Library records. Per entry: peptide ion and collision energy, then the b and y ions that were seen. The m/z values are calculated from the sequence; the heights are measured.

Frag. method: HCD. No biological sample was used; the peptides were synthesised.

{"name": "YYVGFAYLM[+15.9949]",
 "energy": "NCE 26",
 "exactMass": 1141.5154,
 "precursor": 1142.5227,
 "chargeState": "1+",
 "mz": [166.0532, 279.1373, 327.1339, 426.2024, 442.2006, 483.2238, 513.2377, 630.2922, 660.3062, 701.3293, 717.3276, 816.3961, 864.3926, 977.4767, 979.4594],
 "rel": [31, 66, 18, 9, 66, 9, 57, 22, 26, 100, 65, 45, 69, 40, 4],
 "assignment": ["y1", "y2", "b2", "b3", "y3", "b4", "y4", "b5", "y5", "b6", "y6", "y7", "b7", "b8", "y8"]}

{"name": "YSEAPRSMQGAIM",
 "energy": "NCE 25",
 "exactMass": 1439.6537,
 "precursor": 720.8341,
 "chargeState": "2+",
 "mz": [150.0583, 251.1026, 263.1424, 380.1452, 391.2010, 451.1823, 495.7466, 519.2595, 525.7373, 531.2651, 554.2480, 589.7666, 639.3025, 646.3086, 704.3362, 791.3682, 893.4332, 922.4088, 990.4860, 1050.4673, 1061.5231, 1107.4888, 1178.5259, 1190.5657, 1277.5977, 1291.6100],
 "rel": [17, 14, 50, 9, 4, 16, 2, 2, 4, 1, 28, 91, 1, 27, 2, 1, 1, 6, 29, 14, 10, 8, 100, 6, 2, 11],
 "assignment": ["y1", "b2", "y2", "b3", "y4", "b4", "y9++", "y5", "b9++", "y10++", "b10++", "b11++", "y12++", "b12++", "b6", "b7", "y8", "b8", "y9", "b9", "y10", "b10", "b11", "y11", "y12", "b12"]}

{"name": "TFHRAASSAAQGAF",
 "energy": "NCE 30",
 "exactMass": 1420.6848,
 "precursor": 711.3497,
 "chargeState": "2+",
 "mz": [166.0863, 237.1234, 249.1234, 294.1448, 386.1823, 422.2034, 429.7145, 465.2330, 500.7516, 542.2834, 564.7809, 593.2916, 613.3205, 628.8102, 684.3576, 771.3896, 858.4217, 929.4588, 1000.4959, 1128.5544, 1173.5759, 1185.5759],
 "rel": [26, 7, 4, 5, 7, 7, 7, 29, 25, 5, 53, 100, 4, 26, 12, 6, 6, 25, 41, 14, 5, 7],
 "assignment": ["y1", "y2", "b2", "y3", "b3", "y4", "b8++", "b9++", "b10++", "b4", "b11++", "b12++", "b5", "b13++", "b6", "b7", "b8", "b9", "b10", "b11", "y12", "b12"]}

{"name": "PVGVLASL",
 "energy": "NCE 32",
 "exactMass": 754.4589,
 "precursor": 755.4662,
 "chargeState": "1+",
 "mz": [197.1284, 219.1339, 254.1499, 290.1711, 353.2183, 403.2551, 466.3024, 537.3395, 624.3715],
 "rel": [26, 7, 64, 3, 100, 3, 38, 31, 8],
 "assignment": ["b2", "y2", "b3", "y3", "b4", "y4", "b5", "b6", "b7"]}

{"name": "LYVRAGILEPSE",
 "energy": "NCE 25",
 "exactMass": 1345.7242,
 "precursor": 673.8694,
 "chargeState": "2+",
 "mz": [148.0604, 235.0925, 277.1547, 332.1452, 461.1878, 508.3004, 532.3242, 556.8268, 600.3428, 660.3828, 773.4669, 886.5509, 971.5156, 1015.5935, 1070.5841, 1199.6783],
 "rel": [3, 10, 3, 100, 6, 3, 2, 2, 2, 1, 7, 13, 1, 74, 3, 1],
 "assignment": ["y1", "y2", "b2", "y3", "y4", "b9++", "b4", "b10++", "b11++", "b6", "b7", "b8", "y9", "b9", "y10", "b11"]}

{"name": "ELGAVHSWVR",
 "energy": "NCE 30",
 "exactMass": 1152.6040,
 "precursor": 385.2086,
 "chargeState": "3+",
 "mz": [175.1190, 243.1339, 274.1874, 342.6824, 392.2166, 427.7352, 456.2459, 460.2667, 512.7880, 547.2987, 684.3576, 783.4260],
 "rel": [28, 2, 7, 84, 24, 9, 68, 18, 2, 100, 63, 9],
 "assignment": ["y1", "b2", "y2", "y5++", "y6++", "y7++", "y8++", "y3", "y9++", "y4", "y5", "y6"]}

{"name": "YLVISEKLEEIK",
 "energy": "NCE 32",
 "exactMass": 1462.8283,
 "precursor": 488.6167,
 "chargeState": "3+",
 "mz": [147.1128, 260.1969, 277.1547, 376.2231, 380.2342, 389.2395, 444.7555, 488.2715, 518.2820, 544.8135, 594.3477, 631.3661, 650.8898, 759.4611, 888.5037, 975.5357, 1088.6198],
 "rel": [32, 46, 62, 8, 7, 7, 5, 74, 16, 78, 82, 28, 26, 21, 16, 100, 23],
 "assignment": ["y1", "y2", "b2", "b3", "y6++", "y3", "y7++", "y8++", "y4", "y9++", "y10++", "y5", "y11++", "y6", "y7", "y8", "y9"]}

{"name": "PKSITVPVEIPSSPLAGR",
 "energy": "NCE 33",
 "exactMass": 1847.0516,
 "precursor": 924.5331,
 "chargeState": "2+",
 "mz": [175.1190, 226.1550, 313.1870, 426.2711, 513.3143, 527.3188, 600.3464, 626.3872, 784.4312, 897.5153, 1026.5579, 1125.6262, 1222.6790, 1321.7474, 1422.7952, 1535.8792, 1622.9113],
 "rel": [2, 16, 7, 5, 6, 5, 1, 15, 17, 11, 4, 2, 100, 9, 11, 3, 6],
 "assignment": ["y1", "b2", "b3", "b4", "y5", "b5", "y6", "b6", "y8", "y9", "y10", "y11", "y12", "y13", "y14", "y15", "y16"]}